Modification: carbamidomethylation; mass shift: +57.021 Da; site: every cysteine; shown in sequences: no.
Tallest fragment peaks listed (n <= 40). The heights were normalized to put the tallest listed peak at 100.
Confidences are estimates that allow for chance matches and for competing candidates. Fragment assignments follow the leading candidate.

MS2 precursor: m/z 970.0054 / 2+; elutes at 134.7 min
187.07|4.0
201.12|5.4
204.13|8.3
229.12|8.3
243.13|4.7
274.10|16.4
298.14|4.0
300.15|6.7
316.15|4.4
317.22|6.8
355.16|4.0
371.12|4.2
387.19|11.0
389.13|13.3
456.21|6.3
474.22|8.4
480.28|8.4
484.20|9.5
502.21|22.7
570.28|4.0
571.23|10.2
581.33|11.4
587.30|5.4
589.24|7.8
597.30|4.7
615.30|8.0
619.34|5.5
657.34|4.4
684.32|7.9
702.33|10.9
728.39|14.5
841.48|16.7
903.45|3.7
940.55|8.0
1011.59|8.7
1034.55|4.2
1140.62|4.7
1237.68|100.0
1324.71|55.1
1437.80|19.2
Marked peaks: 187.07 = int(GE) | 201.12 = a2 | 204.13 = y2 | 229.12 = b2 | 243.13 = int(EL) | 274.10 = int(SGE) | 298.14 = b3-H2O | 300.15 = int(GEL) | 316.15 = b3 | 317.22 = y3 | 355.16 = b4-H2O | 387.19 = int(SGEL) | 389.13 = int(DSGE) | 474.22 = a5 | 480.28 = y4 | 484.20 = b5-H2O | 502.21 = b5 | 581.33 = y5 | 587.30 = a6 | 615.30 = b6 | 619.34 = y11(2+) | 684.32 = b7-H2O | 702.33 = b7 | 728.39 = y6 | 841.48 = y7 | 940.55 = y8 | 1011.59 = y9 | 1140.62 = y10 | 1237.68 = y11 | 1324.71 = y12 | 1437.80 = y13
Peptide: LDSGELSPEAVLFTYLGK
Conf.: confident, 99%
Mods: none | Molecular formula: C89H139N19O29 | Calculated monoisotopic mass: 1937.9986 Da | Precursor mass error: -1.2 ppm | Share of listed intensity explained: 90% | Cleavages seen: 14 of 17 | Source protein: Fatty-acid amide hydrolase 1 (Faah, G3GYM8) | Residues: 86-103 | Protein's organism: Cricetulus griseus | Residues whose order the peaks leave open: L1-D2, G4-E5, G17-K18

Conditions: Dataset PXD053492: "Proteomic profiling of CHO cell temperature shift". The sample under study is from Cricetulus griseus. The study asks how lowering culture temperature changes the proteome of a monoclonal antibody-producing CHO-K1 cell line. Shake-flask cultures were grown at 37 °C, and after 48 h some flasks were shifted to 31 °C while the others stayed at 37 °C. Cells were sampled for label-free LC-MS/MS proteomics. Recorded for this sample: strain: CHO-K1 (monoclonal antibody producing); material: cells; medium: SFM-II; treatment: temperature shift to 31 °C. The proteins had been digested by trypsin. The spectra come from Orbitrap Eclipse, and fragmentation was by HCD.